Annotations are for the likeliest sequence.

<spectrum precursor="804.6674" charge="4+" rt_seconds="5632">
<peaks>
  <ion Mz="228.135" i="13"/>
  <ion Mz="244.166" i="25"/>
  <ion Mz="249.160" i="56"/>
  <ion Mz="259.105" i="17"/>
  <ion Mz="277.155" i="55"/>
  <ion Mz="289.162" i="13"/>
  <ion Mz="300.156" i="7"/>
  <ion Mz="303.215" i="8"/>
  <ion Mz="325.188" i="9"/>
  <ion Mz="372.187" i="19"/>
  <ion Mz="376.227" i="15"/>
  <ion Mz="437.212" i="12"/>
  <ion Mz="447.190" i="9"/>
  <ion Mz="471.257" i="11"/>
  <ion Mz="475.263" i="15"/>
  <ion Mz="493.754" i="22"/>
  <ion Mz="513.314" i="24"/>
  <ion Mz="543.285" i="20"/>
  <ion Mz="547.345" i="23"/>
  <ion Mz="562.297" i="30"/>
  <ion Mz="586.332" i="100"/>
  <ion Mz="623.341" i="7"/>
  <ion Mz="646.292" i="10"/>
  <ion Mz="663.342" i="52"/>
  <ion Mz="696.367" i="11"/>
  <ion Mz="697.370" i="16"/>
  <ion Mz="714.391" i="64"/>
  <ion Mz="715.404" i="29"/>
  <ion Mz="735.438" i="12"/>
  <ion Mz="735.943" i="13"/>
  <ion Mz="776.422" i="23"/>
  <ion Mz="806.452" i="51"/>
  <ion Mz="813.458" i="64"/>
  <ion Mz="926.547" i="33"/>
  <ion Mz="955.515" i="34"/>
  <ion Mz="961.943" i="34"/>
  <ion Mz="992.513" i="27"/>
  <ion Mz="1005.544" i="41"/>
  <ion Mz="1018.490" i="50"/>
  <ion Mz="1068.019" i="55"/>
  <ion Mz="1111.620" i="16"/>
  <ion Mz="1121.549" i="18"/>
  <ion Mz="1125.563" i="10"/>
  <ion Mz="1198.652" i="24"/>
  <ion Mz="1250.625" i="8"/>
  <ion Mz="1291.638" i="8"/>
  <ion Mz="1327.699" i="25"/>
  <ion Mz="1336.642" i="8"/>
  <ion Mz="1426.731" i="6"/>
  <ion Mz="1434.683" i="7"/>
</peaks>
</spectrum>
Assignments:
ion	m/z
b3	259.105
y3	289.162
b4	372.187
b5	471.257
y5	475.263
y6	562.297
y7	663.342
y8	776.422
y10	992.513
y29(3+)	1005.544
y11	1121.549
b25(2+)	1327.699
Peptide: NSGLVSVTPRENVSLLAEDLEESLTSSVGGR [90%]
Intensity explained: 23% | Protein: Nuclear pore complex protein Nup133 (Nup133, Q8R0G9) | Residues: 466-496 | Taxon: Mus musculus | Measured neutral mass: 3214.640 Da

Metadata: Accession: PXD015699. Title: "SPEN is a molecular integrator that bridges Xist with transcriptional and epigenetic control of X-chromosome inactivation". Sample from Mus musculus. Recorded for this sample: material: nuclear extract; extract: GFP-trap immunoprecipitate. Digestion was done with trypsin. Fragmentation: HCD; instrument: Q Exactive HF-X.